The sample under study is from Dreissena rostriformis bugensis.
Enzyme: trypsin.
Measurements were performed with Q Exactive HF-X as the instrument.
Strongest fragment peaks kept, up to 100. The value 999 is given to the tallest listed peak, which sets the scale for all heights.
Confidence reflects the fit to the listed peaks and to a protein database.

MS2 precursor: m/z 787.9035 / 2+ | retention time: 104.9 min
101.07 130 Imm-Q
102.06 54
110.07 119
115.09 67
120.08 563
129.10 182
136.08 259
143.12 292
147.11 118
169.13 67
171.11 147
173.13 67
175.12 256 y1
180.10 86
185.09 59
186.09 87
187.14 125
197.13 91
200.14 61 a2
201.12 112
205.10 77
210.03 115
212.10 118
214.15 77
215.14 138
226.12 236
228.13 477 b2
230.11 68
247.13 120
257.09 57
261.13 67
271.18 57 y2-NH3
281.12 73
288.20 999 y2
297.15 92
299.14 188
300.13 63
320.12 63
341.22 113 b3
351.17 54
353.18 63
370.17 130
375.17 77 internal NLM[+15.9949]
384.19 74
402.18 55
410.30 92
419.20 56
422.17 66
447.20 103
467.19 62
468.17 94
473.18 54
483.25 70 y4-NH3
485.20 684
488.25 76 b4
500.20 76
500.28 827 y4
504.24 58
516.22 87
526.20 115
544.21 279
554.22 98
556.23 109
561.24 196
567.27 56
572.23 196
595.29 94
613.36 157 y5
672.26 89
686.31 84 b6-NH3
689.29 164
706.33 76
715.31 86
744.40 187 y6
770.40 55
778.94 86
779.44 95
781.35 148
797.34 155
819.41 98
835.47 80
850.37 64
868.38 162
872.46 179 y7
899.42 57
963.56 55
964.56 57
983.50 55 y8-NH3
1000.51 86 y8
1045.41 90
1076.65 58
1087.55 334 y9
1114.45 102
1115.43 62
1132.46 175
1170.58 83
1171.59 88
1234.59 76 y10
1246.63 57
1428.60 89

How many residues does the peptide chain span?
Length: 13 residues.

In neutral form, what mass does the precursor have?
It is 1573.792 Da, since (m/z − 1.00728) × 2 gives that value.

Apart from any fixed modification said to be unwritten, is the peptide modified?
Yes. To be listed: oxidation on M4.

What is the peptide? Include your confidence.
1. LNLM[+15.9949]SQQMIPDLR: secure, 99%

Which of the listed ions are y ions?
y1, y2, y4, y5, y6, y7, y8, y9 and y10.

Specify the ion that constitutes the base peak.
The identity of the m/z 288.20 peak is y2: the last 2 residues (LR), charge 1+.

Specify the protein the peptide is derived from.
V-type proton ATPase subunit E (DPMN_054015, A0A9D4HSQ5, Dreissena polymorpha), residues 202 to 214.

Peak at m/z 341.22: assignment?
The annotation at m/z 341.22 is b3, which stands for the first 3 residues (LNL), charge 1+.